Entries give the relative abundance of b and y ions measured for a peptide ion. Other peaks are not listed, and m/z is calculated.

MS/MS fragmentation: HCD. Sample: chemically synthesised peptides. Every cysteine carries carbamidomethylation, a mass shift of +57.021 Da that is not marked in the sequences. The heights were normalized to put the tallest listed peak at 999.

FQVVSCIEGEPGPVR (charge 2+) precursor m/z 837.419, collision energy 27
```
    (175.119 64) y1
    (276.134 949) b2
    (375.203 546) b3
    (474.271 113) b4
    (525.314 535) y5
    (561.303 23) b5
    (654.357 31) y6
    (711.378 328) y7
    (834.418 22) b7
    (840.421 277) y8
    (953.505 161) y9
    (1113.536 284) y10
    (1200.568 999) y11
    (1299.636 686) y12
    (1398.705 420) y13
```

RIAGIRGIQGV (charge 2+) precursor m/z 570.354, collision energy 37
```
    (118.086 243) y1
    (175.108 295) y2
    (270.192 70) b2
    (303.166 142) y3
    (334.222 274) b6(2+)
    (341.230 79) b3
    (362.732 125) b7(2+)
    (398.251 166) b4
    (419.275 101) b8(2+)
    (473.272 20) y5
    (483.304 134) b9(2+)
    (492.303 60) y10(2+)
    (511.335 379) b5
    (511.815 163) b10(2+)
    (629.373 63) y6
    (667.436 28) b6
    (742.457 53) y7
    (799.478 253) y8
    (837.542 55) b8
    (870.516 999) y9
    (983.600 689) y10
```

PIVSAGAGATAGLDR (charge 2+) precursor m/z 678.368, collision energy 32
```
    (175.119 237) y1
    (211.144 999) b2
    (290.146 69) y2
    (310.213 348) b3
    (397.245 114) b4
    (460.251 54) y4
    (468.282 53) b5
    (525.303 56) b6
    (531.289 74) y5
    (596.340 32) b7
    (632.336 125) y6
    (703.373 86) y7
    (760.395 375) y8
    (831.432 200) y9
    (888.453 689) y10
    (959.490 353) y11
    (1046.522 873) y12
    (1145.591 716) y13
    (1258.675 46) y14
```

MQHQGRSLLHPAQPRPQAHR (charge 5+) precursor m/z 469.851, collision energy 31
```
    (175.119 202) y1
    (260.106 79) b2
    (382.717 38) y6(2+)
    (383.215 50) y3
    (386.548 535) y10(3+)
    (413.193 29) b7(2+)
    (431.244 390) y7(2+)
    (432.234 93) y11(3+)
    (469.735 735) b8(2+)
    (495.273 390) y8(2+)
    (526.277 137) b9(2+)
    (530.792 438) y9(2+)
    (579.318 999) y10(2+)
    (594.806 80) b10(2+)
    (607.675 126) y16(3+)
    (608.326 102) y5
    (647.847 82) y11(2+)
    (650.361 161) y17(3+)
    (1051.547 142) b9
```

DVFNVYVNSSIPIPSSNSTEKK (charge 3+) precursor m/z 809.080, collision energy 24
```
    (147.113 48) y1
    (215.103 278) b2
    (275.208 20) y2
    (362.171 139) b3
    (476.214 288) b4
    (489.249 429) y9(2+)
    (575.282 372) b5
    (594.317 295) y11(2+)
    (650.859 33) y12(2+)
    (694.375 30) y13(2+)
    (737.891 80) y14(2+)
    (793.405 25) y7
    (794.912 271) y15(2+)
    (837.414 55) b7
    (844.447 337) y16(2+)
    (925.978 999) y17(2+)
    (975.513 263) y18(2+)
    (977.490 440) y9
    (1032.534 350) y19(2+)
    (1106.068 315) y20(2+)
    (1187.627 626) y11
    (1300.711 31) y12
```

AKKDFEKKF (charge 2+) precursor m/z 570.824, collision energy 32
```
    (200.139 367) b2
    (294.181 535) y2
    (471.258 352) y7(2+)
    (488.285 773) b8(2+)
    (535.306 373) y8(2+)
    (698.387 199) y5
    (719.372 347) b6
    (813.414 341) y6
    (847.467 340) b7
    (941.509 999) y7
```